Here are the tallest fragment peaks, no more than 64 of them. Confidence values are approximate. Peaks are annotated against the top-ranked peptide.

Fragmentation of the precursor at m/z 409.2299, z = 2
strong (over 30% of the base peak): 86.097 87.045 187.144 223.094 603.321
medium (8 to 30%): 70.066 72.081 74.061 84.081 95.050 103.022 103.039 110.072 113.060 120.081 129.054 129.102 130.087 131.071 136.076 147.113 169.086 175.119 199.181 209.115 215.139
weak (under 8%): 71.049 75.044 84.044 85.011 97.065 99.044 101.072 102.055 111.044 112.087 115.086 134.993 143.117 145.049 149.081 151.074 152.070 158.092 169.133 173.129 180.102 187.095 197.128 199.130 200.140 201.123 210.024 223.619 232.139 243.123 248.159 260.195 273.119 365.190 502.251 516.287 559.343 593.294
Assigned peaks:
  72.081 V immonium
  74.061 a1
  86.097 L/I immonium
  112.087 R-17 immonium
  158.092 y1-17
  175.119 y1
  187.144 a2
  197.128 b2-18
  215.139 b2
  232.139 y2
  273.119 internal SNA
  516.287 y5
  603.321 y6
Interpretation: TISNAVGR 0.35
Observed mass: 816.445 Da

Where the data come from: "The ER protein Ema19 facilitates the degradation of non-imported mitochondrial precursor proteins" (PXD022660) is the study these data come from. Species in the dataset: Chlamydomonas reinhardtii and Saccharomyces cerevisiae. Sample details: material: cell lysate; medium: full medium with 2% glucose; extract: GFP-Trap co-immunoprecipitation, on-bead tryptic digest. Digestion of the proteins employed trypsin. The instrument used was Q Exactive HF. The software merged each recognised isotope cluster into one peak at charge 1.